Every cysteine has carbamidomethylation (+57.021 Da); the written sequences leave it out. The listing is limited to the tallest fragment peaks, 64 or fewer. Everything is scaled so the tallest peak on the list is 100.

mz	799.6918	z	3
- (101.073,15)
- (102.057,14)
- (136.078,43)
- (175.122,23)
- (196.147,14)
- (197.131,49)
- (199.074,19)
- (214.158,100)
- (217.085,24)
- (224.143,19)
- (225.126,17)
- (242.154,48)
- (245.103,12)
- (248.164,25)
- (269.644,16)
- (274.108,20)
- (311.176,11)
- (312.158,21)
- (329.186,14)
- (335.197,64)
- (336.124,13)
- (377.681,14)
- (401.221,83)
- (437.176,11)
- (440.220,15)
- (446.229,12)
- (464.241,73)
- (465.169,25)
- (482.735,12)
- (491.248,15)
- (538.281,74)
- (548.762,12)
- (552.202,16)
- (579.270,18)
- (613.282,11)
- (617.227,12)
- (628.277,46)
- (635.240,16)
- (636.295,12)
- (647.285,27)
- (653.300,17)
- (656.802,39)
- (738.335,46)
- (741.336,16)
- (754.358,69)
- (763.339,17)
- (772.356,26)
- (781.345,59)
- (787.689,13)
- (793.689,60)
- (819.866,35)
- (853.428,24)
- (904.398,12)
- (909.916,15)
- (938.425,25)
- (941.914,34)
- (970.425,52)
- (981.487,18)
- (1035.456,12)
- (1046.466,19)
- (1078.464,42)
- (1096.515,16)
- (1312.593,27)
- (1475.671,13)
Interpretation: QLSEGPM(+15.99)YYSEDQVTDHPER [0.99]
Molecular formula: C101H149N27O39S; Error: +12.9 ppm; Bond coverage: 15 of 19; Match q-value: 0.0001; Source protein: GTPase Era (era, A0A2X0PX26); Position in protein: 173-192; Species: Brochothrix thermosphacta; Measured neutral mass: 2396.054 Da; Residues whose order the peaks leave open: Q1-L2, P6-M7, T15-D16, P18-E19
Identified fragments: a2 214.16, y3 401.22, y4 538.28, y6 754.36, precursor-18^3+ 793.69, y16^2+ 970.43, b2 242.15, y12^2+ 738.34, imm Y 136.08, y18^2+ 1078.46, y11^2+ 656.80, y13^2+ 819.87, y15^2+ 941.91, y11 1312.59, y16-64^2+ 938.43, y7 853.43, internal SE 217.09, y1 175.12, b3-17 312.16, internal SEG 274.11, y18-64^2+ 1046.47, internal SE-18 199.07, b2-18 224.14, y8 981.49, b2-17 225.13, y4^2+ 269.64, y9 1096.52, b7-18 741.34, b4-18 440.22, a1 101.07, y15-64^2+ 909.92, y8^2+ 491.25, b3 329.19, y6^2+ 377.68, imm E 102.06, y12 1475.67, y9^2+ 548.76, y8-17^2+ 482.74, b8-18 904.40, b3-18 311.18, y10^2+ 613.28

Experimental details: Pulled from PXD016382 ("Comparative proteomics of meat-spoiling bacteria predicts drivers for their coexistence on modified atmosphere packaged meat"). Conditions of this sample: material: bacterial cells; medium: meat simulation medium; time: exponential growth phase. Protease for the digest: trypsin. Instrument and fragmentation method: Q Exactive HF-X, HCD.